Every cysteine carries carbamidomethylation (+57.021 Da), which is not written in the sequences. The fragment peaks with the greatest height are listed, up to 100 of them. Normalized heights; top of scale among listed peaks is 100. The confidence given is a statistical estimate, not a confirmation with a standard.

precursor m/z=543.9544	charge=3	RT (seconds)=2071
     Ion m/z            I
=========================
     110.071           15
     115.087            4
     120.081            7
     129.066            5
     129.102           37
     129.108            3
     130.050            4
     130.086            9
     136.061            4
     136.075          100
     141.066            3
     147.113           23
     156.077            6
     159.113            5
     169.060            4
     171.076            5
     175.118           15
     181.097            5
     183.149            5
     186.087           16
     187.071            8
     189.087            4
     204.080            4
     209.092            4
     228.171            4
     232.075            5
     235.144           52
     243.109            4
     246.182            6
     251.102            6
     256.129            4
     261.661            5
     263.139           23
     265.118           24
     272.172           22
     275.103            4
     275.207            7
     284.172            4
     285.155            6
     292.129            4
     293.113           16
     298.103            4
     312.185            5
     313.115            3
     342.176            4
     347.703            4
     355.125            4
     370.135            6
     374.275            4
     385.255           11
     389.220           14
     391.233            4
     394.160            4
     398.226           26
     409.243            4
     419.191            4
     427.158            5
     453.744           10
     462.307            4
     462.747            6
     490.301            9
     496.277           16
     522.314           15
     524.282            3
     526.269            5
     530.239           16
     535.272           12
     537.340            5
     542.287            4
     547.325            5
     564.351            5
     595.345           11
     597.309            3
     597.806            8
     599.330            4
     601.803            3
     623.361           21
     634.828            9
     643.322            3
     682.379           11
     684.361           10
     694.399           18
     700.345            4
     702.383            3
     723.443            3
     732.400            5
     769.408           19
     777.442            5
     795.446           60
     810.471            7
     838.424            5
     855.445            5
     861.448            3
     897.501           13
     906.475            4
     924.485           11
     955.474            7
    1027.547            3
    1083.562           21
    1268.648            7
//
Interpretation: KVYVGQGESSVSYVK
Chance of being right: 99%
Modifications: none
Calculated mass: 1628.8410 Da
Mass error: +0.2 ppm
Explained intensity: 29%
Bond coverage: 13 of 14
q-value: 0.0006
Precursor neutral mass: 1628.841 Da
Order taken from the database: K1-V2
Fragment matches:
y1-H2O 129.10
y1-NH3 130.09
imm Y 136.08
y1 147.11
b2 228.17
int(GQG) 243.11
y2 246.18
int(VGQ) 285.16
int(VGQG) 342.18
b3 391.23
y3 409.24
a4 462.31
b4 490.30
y4 496.28
b5 547.33
y5 595.35
y6 682.38
b7 732.40
y7 769.41
b8 861.45
y9 955.47

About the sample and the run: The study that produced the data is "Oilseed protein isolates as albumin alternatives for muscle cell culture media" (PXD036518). Digestion of the proteins employed trypsin. MS/MS on Orbitrap Exploris 480, fragmentation by HCD.